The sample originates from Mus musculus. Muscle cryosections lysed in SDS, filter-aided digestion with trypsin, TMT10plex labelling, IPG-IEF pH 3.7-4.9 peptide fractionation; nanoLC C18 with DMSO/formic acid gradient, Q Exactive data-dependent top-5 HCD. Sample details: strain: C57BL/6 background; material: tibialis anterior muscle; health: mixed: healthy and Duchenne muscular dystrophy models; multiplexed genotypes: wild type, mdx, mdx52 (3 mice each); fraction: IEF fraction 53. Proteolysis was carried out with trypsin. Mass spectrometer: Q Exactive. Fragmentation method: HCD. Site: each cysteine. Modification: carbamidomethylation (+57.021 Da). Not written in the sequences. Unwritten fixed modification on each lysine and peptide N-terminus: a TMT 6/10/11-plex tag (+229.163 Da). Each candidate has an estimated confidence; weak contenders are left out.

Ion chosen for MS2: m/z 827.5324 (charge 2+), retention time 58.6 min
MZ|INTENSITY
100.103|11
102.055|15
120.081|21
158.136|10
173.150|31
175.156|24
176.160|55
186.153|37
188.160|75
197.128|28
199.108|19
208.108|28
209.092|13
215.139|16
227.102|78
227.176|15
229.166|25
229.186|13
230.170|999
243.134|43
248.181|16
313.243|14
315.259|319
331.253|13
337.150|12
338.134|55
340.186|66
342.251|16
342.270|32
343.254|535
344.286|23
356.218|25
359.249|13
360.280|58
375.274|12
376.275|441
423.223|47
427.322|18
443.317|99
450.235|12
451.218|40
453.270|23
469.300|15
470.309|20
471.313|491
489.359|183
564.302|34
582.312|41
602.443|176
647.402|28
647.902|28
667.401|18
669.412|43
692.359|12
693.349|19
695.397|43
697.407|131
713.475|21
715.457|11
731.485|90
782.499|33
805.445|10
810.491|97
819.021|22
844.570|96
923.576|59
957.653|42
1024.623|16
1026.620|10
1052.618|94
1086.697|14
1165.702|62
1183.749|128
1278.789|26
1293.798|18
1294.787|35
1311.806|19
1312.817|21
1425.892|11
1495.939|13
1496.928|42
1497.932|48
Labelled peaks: 102.055 = Imm-E, 199.108 = internal-PE-CO, 209.092 = internal-PE-H2O, 215.139 = internal-EI-CO, 227.102 = internal-PE, 227.176 = internal-IL, 230.170 = whole tag, 243.134 = internal-EI, 315.259 = a1, 340.186 = internal-PEI, 343.254 = b1, 356.218 = internal-EIL, 359.249 = y1-NH3, 376.275 = y1, 443.317 = a2, 453.270 = internal-PEIL, 469.300 = internal-ILEL, 471.313 = b2, 489.359 = y2, 582.312 = internal-PEILE, 602.443 = y3, 647.402 = y9-H2O++, 647.902 = y9-H2O++ iso1, 669.412 = a4, 695.397 = internal-PEILEL, 697.407 = b4, 713.475 = y4-H2O, 731.485 = y4, 782.499 = a5, 810.491 = b5, 819.021 = parent-NH3++, 844.570 = y5, 923.576 = b6, 957.653 = y6, 1024.623 = a7, 1052.618 = b7, 1086.697 = y7, 1165.702 = b8, 1183.749 = y8, 1278.789 = b9, 1293.798 = y9-H2O, 1294.787 = y9-NH3, 1311.806 = y9, 1312.817 = y9 iso1
Peptide candidates:
#1 IQPEILELIK (almost certain)
PTMs: only the fixed ones; Elemental formula: C72[13C]8H138N14[15N]2O20; Bonds covered: 9 of 9